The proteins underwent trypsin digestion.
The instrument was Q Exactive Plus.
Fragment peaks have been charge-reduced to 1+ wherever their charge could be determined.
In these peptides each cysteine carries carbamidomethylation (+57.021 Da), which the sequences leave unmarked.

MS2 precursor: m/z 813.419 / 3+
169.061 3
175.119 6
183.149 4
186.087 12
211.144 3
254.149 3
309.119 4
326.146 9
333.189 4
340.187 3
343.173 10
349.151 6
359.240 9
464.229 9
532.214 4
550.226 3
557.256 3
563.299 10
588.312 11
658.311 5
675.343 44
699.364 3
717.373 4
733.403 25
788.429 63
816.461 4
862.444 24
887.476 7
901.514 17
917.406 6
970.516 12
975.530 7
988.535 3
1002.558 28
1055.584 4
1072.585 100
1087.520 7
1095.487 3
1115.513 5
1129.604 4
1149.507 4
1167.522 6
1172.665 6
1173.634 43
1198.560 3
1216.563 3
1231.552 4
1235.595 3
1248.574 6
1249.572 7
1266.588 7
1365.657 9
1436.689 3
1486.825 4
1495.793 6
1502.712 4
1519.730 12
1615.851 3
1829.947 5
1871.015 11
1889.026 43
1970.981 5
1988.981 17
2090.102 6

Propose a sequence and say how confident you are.
1. ANYSNPPAHGASVVATILSNDALR (98%)

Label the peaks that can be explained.
788.429 is y7 | 675.343 is y6 | 1889.026 is y19 | 1002.558 is y9 | 901.514 is y8 | 1519.730 is b16-H2O | 186.087 is b2 | 588.312 is y5 | 1871.015 is y19-H2O | 359.240 is y3 | 1365.657 is b14 | 1266.588 is b13 | 1249.572 is b13-NH3 | 1248.574 is b13-H2O | 349.151 is b3 | 1167.522 is b12 | 175.119 is y1 | 1172.665 is y11 | 2090.102 is y21 | 658.311 is y6-NH3 | 532.214 is b5-H2O | 1149.507 is b12-H2O | 1055.584 is y10-H2O | 1486.825 is y15 | 550.226 is b5 | 1436.689 is b15 | 169.061 is b2-NH3

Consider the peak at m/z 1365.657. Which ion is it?
The peak at m/z 1365.657 is the ion b14, which here means the first 14 residues (ANYSNPPAHGASVV), charge 1+.

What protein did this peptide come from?
Aminotransferase (HWQ14_19620, A0A7H8UIM2), residues 281 to 304; number of other genes with the same peptide: 9.